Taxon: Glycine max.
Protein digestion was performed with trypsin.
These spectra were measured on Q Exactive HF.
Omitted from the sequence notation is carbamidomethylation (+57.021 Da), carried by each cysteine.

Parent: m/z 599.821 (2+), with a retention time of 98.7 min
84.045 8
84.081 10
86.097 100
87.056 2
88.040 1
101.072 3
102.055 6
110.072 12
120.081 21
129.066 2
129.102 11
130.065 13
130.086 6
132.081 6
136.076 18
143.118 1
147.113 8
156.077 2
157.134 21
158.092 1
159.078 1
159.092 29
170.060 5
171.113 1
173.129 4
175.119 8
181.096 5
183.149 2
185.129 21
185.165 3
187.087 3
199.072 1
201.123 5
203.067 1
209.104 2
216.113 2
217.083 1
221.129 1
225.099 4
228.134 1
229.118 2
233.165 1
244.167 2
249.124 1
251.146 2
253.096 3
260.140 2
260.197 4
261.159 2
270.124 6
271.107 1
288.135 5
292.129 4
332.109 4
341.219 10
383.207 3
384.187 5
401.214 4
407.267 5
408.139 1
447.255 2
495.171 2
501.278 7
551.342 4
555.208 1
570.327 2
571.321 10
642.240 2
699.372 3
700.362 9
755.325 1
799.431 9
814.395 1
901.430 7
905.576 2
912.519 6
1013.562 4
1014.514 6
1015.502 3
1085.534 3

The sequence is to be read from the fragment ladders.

The precursor is at m/z 599.821, its charge is 2+, and its neutral mass is 1197.627 Da.

Beginning at water plus a proton (19.018), read the y ions from the C-terminus:
y1 147.113: +128.095 = K
y2 260.197: +113.084 = L/I
y3 407.267: +147.070 = F
y4 570.327: +163.060 = Y
y5 699.372: +129.045 = E
y6 814.395: +115.023 = D
y7 901.430: +87.035 = S
y8 1014.514: +113.084 = L/I
Whole peptide (MH+) minus the last y ion: 184.12 = a gap that fits A + L/I (order open)

The steps fix (184.12 Da)LSDEYFLK, where a mass stands for residues that they leave open. I and L are not distinguished.

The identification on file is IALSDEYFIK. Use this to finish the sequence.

184.12: IA, 184.121 by calculation
The whole peptide comes to 1197.628 Da, against 1197.627 measured.

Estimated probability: 0.99
Peak labels: {"147.113": "y1", "260.197": "y2", "407.267": "y3", "570.327": "y4", "699.372": "y5", "814.395": "y6", "901.430": "y7", "1014.514": "y8", "185.129": "b2", "129.102": "y1-H2O", "130.086": "y1-NH3", "157.134": "a2", "173.129": "internal-LS-CO", "201.123": "internal-LS", "203.067": "internal-SD", "233.165": "internal-FI-CO", "261.159": "internal-FI", "332.109": "internal-SDE", "408.139": "internal-DEY", "495.171": "internal-SDEY", "555.208": "internal-DEYF", "84.045": "imm(E-H2O)", "84.081": "imm(K-NH3)", "86.097": "imm(L/I)", "88.040": "imm(D)", "102.055": "imm(E)", "120.081": "imm(F)", "136.076": "imm(Y)"}